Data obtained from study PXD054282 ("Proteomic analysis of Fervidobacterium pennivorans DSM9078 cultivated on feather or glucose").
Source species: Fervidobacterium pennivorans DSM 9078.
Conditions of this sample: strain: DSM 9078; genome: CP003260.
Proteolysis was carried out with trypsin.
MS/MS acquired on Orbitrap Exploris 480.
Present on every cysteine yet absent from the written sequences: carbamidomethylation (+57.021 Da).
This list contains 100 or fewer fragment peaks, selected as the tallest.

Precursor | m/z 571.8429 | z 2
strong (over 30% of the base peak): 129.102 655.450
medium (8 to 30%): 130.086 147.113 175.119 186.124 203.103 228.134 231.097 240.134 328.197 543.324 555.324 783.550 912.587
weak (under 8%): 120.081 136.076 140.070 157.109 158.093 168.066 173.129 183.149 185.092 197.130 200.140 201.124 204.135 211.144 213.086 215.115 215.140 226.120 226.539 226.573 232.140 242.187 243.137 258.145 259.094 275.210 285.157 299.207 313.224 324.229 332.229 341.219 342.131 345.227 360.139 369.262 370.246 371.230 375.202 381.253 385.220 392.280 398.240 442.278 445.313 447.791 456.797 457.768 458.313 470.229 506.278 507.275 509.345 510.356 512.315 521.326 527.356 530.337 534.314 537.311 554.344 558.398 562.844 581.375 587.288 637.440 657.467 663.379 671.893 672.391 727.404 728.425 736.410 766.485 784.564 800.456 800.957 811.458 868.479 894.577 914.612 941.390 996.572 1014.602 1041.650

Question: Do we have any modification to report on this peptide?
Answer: None.

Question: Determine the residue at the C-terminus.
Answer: Lysine [K].

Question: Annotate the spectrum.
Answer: 129.102 (y1-18), 130.086 (y1-17), 147.113 (y1), 203.103 (a2), 213.086 (b2-18), 231.097 (b2), 275.210 (y2), 299.207 (internal-LGK), 324.229 (internal-PLL), 332.229 (y3), 342.131 (b3-18), 360.139 (b3), 381.253 (internal-PLLG), 392.280 (y7^2+), 445.313 (y4), 447.791 (y8-18^2+), 456.797 (y8^2+), 470.229 (b4-18), 509.345 (internal-PLLGK), 512.315 (y9-18^2+), 558.398 (y5), 655.450 (y6), 783.550 (y7), 811.458 (b7), 868.479 (b8), 894.577 (y8-18), 912.587 (y8), 996.572 (b9)

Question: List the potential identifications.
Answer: TEEKPLLGKK
P(correct): 0.99

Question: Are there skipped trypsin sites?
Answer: Cleavage was missed after K9, for a total of 1.

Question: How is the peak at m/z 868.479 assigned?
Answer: m/z 868.479 corresponds to b8, i.e. the first 8 residues (TEEKPLLG), charge 1+.

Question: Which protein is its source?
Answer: Coenzyme A biosynthesis bifunctional protein CoaBC (coaBC, H9UDH5), residues 175 to 184.